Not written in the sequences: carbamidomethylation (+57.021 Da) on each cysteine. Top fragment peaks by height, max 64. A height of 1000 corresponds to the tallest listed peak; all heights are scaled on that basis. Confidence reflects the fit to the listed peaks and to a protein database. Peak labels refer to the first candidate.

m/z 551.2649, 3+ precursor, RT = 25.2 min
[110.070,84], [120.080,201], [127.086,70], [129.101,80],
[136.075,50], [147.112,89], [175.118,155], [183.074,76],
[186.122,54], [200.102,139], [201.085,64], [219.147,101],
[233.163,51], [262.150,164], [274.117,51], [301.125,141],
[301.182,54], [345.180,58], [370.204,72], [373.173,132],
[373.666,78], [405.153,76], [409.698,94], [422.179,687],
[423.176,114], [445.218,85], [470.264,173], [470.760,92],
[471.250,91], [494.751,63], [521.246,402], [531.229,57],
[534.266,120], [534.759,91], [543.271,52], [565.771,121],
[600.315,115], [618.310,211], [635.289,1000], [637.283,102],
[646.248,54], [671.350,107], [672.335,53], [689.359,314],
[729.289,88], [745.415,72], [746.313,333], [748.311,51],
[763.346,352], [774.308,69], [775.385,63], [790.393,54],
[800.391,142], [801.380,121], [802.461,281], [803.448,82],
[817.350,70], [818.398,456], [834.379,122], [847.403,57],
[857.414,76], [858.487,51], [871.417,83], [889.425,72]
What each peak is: 175.118 is y1 | 262.150 is y2 | 422.179 is y3 | 521.246 is y4 | 635.289 is y5 | 763.346 is y6 | 834.379 is y7 | 370.204 is b3 | 471.250 is b4 | 618.310 is b5 | 689.359 is b6 | 345.180 is b6(2+) | 818.398 is b7 | 409.698 is b7(2+) | 889.425 is b8 | 445.218 is b8(2+) | 405.153 is y3-NH3 | 746.313 is y6-NH3 | 373.173 is y6-H2O(2+) | 373.666 is y6-NH3(2+) | 817.350 is y7-NH3 | 600.315 is b5-H2O | 671.350 is b6-H2O | 672.335 is b6-NH3 | 800.391 is b7-H2O | 801.380 is b7-NH3 | 871.417 is b8-H2O | 183.074 is internal AE-H2O | 200.102 is internal AQ | 201.085 is internal AE | 120.080 is imm F
Best match: (carb)-TPKTFAEAQNVCSR, probability 80%
Observed mass: 1650.773 Da

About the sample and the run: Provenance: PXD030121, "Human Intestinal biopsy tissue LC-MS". Sampled organism(s): Homo sapiens. The sample: material: colon biopsy tissue; clinical group: severe ulcerative colitis; treatment: none (no infliximab history). Digestion of the proteins employed trypsin. Instrument and fragmentation method: Orbitrap Exploris 480, HCD.